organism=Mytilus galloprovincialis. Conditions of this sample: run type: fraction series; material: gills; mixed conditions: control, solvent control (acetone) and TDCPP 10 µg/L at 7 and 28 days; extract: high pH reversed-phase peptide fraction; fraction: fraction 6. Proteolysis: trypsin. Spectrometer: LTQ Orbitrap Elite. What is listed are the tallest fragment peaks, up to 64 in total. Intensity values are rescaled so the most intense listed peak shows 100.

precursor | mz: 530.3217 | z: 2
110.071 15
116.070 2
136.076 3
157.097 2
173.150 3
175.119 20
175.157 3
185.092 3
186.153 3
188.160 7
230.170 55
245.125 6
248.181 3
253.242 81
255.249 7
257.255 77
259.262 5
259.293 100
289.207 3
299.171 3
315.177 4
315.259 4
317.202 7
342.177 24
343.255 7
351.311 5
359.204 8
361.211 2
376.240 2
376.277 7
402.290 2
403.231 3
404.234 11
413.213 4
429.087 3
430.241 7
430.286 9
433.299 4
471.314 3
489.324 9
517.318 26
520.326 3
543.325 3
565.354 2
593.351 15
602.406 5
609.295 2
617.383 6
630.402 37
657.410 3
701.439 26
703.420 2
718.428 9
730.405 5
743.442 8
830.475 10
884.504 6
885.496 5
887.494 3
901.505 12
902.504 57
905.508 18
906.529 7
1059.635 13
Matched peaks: 175.119 [y1], 230.170 [tag ion], 245.125 [y2-NH3], 289.207 [a1], 317.202 [b1], 342.177 [y3-NH3], 359.204 [y3], 376.240 [a2], 404.234 [b2], 413.213 [y4-NH3], 430.241 [y4], 489.324 [a3], 517.318 [b3], 543.325 [y5], 602.406 [a4], 630.402 [b4], 701.439 [b5], 743.442 [y7], 1059.635 [prec]
Potential peptides:
* [TMT6plex]-SSILAPSR (near certain)
Modifications: a TMT 6/10/11-plex tag on the N-terminus
Intensity explained: 34%
Protein match: Ran-binding protein 3 (MGAL_10B011281, A0A8B6GXA0)
Protein's organism: Mytilus galloprovincialis
Likely also present: [TMT6plex]-TVYHIQPSGK[TMT6plex]/3 at m/z 529.98, with 376.277 [y1], 430.286 [b2], 433.299 [y2], 520.326 [y3], 593.351 [b3], 617.383 [y4], 730.405 [b4]